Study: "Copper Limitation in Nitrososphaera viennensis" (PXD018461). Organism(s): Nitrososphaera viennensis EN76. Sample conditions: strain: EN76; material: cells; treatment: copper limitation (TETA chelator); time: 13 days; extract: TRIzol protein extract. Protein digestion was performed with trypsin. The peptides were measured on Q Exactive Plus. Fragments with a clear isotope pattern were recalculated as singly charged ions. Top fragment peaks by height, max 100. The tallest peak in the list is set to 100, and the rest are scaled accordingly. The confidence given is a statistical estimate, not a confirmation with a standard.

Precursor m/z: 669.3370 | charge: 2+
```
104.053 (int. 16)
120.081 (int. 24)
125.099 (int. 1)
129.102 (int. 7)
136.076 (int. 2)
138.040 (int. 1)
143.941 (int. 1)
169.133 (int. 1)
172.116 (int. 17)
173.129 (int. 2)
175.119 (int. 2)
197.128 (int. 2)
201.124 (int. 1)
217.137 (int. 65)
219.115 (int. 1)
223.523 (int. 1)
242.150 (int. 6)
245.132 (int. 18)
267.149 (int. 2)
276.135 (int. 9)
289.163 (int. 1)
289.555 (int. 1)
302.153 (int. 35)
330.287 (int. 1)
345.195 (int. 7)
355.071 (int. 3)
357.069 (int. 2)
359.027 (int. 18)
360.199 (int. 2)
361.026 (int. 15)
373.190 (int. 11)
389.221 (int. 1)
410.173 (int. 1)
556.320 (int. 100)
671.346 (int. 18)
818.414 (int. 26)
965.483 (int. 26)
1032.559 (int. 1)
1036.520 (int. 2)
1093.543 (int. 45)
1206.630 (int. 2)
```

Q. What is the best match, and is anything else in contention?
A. MLGAFFDPVAGGR - firm

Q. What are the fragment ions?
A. 556.320 [y6+], 217.137 [a2+], 1093.543 [y11+], 302.153 [b3+], 965.483 [y9+], 818.414 [y8+], 120.081 [immonium F], 245.132 [b2+], 671.346 [y7+], 104.053 [immonium M], 373.190 [b4+], 276.135 [GAF internal], 345.195 [a4+], 242.150 [LGA internal], 1036.520 [y10+], 360.199 [y4+], 1206.630 [y12+], 175.119 [y1+], 197.128 [PV internal], 289.163 [y3+], 219.115 [AF internal], 410.173 [FFD internal], 169.133 [PV-CO internal], 389.221 [LGAF internal]

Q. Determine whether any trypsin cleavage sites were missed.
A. Zero.

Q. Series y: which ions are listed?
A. y1, y3, y4, y6, y7, y8, y9, y10, y11 and y12.

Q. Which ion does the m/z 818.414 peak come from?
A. m/z 818.414 is identified as y8+, representing the last 8 residues (FDPVAGGR), charge 1+.